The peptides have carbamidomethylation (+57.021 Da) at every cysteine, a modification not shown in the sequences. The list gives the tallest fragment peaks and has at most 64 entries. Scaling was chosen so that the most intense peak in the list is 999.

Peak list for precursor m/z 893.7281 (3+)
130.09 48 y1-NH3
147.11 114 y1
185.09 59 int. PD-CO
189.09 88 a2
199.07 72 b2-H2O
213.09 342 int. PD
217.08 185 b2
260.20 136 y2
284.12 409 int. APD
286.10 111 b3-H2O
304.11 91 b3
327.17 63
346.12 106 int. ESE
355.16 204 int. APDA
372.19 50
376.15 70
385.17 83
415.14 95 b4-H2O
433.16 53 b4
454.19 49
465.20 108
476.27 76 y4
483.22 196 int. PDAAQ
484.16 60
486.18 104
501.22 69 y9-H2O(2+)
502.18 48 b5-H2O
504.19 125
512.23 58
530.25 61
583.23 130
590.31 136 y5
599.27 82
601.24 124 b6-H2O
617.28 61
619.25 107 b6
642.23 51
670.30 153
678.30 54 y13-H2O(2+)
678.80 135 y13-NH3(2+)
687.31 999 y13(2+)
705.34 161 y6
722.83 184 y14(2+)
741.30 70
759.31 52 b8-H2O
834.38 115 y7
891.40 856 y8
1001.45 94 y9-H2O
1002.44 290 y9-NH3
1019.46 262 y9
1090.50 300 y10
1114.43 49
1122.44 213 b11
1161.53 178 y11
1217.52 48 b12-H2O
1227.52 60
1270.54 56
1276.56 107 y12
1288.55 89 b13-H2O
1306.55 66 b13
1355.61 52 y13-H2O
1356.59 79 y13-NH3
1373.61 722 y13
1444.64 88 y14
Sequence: SESESVSATEDLAPDAAQGEDNSEIK (near certain, 99%)
Modifications: none; Elemental formula: C107H171N29O51; Theoretical neutral mass: 2678.1679 Da; Explained intensity: 84%; Residues whose order the peaks leave open: S1-E2, S5-V6, S7-D11, S23-E24

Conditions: Sample origin: Homo sapiens. The protease here was trypsin. Fragmentation type: HCD.